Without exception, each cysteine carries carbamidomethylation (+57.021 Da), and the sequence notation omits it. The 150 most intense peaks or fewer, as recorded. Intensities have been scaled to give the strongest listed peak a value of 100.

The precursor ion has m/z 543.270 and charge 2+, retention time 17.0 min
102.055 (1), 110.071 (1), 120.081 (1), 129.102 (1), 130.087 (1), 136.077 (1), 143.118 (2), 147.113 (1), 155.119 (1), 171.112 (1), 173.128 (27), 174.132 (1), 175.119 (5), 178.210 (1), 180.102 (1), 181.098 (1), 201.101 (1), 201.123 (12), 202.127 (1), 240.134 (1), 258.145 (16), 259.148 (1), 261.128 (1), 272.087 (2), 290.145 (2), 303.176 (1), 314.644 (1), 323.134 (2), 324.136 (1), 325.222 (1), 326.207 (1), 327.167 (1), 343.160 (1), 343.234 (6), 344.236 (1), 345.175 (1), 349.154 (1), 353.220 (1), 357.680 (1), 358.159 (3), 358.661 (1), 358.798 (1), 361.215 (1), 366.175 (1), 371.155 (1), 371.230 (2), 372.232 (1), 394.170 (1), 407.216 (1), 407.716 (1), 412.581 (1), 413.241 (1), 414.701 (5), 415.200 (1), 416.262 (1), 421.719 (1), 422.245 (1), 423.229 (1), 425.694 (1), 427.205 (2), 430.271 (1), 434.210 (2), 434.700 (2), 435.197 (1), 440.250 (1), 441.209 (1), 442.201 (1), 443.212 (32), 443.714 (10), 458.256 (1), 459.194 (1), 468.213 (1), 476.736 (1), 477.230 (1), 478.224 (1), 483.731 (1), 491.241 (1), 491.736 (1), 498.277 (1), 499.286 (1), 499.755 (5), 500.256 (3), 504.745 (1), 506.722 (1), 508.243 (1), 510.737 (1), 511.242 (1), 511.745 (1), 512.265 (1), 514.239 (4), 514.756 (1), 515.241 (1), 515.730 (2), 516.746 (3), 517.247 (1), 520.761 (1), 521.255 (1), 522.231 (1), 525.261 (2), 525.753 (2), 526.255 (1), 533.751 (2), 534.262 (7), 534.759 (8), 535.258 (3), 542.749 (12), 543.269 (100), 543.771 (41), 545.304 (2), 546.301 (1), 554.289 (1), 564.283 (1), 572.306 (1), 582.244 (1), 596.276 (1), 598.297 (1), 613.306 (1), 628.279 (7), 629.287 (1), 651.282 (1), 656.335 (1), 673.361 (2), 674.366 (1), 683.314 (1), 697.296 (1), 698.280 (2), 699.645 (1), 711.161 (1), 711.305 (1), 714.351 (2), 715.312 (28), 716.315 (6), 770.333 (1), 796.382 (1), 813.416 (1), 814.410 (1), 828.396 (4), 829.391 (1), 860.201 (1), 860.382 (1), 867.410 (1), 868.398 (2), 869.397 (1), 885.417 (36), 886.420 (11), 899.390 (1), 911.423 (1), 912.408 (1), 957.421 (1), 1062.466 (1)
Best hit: SLGLSNSHDR (0.99)
Molecular formula: C43H72N16O17 | Theoretical neutral mass: 1084.5261 Da | Precursor neutral mass: 1084.525 Da | Stretches of unproven order: none
Fragment assignments:
543.269	parent^2+
543.771	parent^2+ iso1
885.417	y8
443.212	y8^2+
715.312	y6
173.128	a2
258.145	b3
201.123	b2
886.420	y8 iso1
443.714	y8^2+ iso1
534.759	parent-NH3^2+
628.279	y5
534.262	parent-H2O^2+
716.315	y6 iso1
343.234	a4
414.701	y7^2+
499.755	y9^2+
175.119	y1
514.239	y4
828.396	y7
500.256	y9^2+ iso1
535.258	parent-NH3^2+ iso1
358.159	y6^2+
290.145	y2
371.230	b4
427.205	y3
434.210	y8-H2O^2+
434.700	y8-NH3^2+
143.118	LG-CO internal
698.280	y6-NH3
868.398	y8-NH3
174.132	a2 iso1
911.423	b9
171.112	LG internal
629.287	y5 iso1
415.200	y7^2+ iso1
259.148	b3 iso1
697.296	y6-H2O
515.241	y4 iso1
867.410	y8-H2O
344.236	a4 iso1
358.661	y6^2+ iso1
458.256	b5
869.397	y8-NH3 iso1
202.127	b2 iso1
440.250	b5-H2O
240.134	b3-H2O
491.241	y9-NH3^2+
314.644	y5^2+
554.289	b6-H2O
353.220	b4-H2O
572.306	b6
110.071	imm(H)
372.232	b4 iso1
349.154	y6-H2O^2+

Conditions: Sample details: run type: standard. Fragment ions were generated by HCD. The sample consists of synthetic peptides.